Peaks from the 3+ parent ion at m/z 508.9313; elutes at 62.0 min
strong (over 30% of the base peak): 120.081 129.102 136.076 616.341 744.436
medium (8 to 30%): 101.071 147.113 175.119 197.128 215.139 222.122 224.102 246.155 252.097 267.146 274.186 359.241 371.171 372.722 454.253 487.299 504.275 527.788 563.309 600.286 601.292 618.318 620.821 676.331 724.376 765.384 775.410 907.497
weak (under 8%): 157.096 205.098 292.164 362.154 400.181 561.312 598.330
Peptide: (+27.99)-KQDAFYKEQLAR
Chance of being right: 75%
Close rivals: K(+27.99)QDAFYKEQLAR 10%; other 15%
The peaks do not settle the modification site.
Protein's organism: Mus musculus
Observed mass: 1523.772 Da
Marked peaks under the best match: 175.119 -> y1, 246.155 -> y2, 359.241 -> y3, 487.299 -> y4, 616.341 -> y5, 744.436 -> y6, 372.722 -> y6 2+, 907.497 -> y7, 454.253 -> y7 2+, 527.788 -> y8 2+, 563.309 -> y9 2+, 620.821 -> y10 2+, 157.096 -> b1, 400.181 -> b3, 598.330 -> y5-H2O, 676.331 -> y11-NH3 2+, 267.146 -> b2-H2O, 129.102 -> a1, 292.164 -> int(YK), 101.071 -> imm(Q), 120.081 -> imm(F), 136.076 -> imm(Y)

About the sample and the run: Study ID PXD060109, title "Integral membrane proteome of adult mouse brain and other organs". Derived from Mus musculus. Experimental condition: genotype: wild type; material: skeletal muscle; extract: integral membrane fraction (carbonate-extracted); time: adult. Cleaved with trypsin.